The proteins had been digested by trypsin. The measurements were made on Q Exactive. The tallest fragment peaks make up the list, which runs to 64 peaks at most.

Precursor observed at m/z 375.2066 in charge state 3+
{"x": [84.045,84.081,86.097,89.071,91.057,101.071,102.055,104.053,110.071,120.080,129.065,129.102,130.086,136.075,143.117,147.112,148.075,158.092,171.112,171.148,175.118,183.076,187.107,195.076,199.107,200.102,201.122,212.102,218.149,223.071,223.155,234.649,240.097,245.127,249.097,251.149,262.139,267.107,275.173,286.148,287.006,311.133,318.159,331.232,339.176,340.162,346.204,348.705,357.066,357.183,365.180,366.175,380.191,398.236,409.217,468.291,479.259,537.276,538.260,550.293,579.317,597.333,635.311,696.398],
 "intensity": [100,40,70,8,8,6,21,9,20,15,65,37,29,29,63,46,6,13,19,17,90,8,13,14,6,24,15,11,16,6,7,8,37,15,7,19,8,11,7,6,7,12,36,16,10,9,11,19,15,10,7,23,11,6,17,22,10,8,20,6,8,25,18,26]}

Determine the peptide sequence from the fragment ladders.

The precursor sits at m/z 375.2066 with charge 3+, so the neutral mass is 1122.598 Da.

y series from the C-terminal end, starting value H2O + H+ (19.018):
y1 147.112: +128.094 = K
y2 218.149: +71.037 = A
y3 331.232: +113.083 = L/I
y4 468.291: +137.059 = H
y5 597.333: +129.042 = E
y6 696.398: +99.065 = V
From the last y ion to the whole peptide (MH+): 427.21 = an open gap

From these steps alone: <gap 427.21>VEHLAK. Any L could be I.

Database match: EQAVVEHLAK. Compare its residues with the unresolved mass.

- EQAV: calculated 427.207, observed 427.21
Calculated mass 1122.603 Da; observed 1122.598 Da.

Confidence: 0.99
Identified fragments:
147.112	y1
218.149	y2
331.232	y3
468.291	y4
234.649	y4^2
597.333	y5
696.398	y6
348.705	y6^2
398.236	y7^2
129.102	y1-H2O
130.086	y1-NH3
201.122	y2-NH3
579.317	y5-H2O
240.097	b2-H2O
311.133	b3-H2O
102.055	a1
366.175	internal VEH
380.191	internal EHL
479.259	internal VEHL
84.045	immonium E-H2O
84.081	immonium K-NH3
86.097	immonium L/I
101.071	immonium Q
110.071	immonium H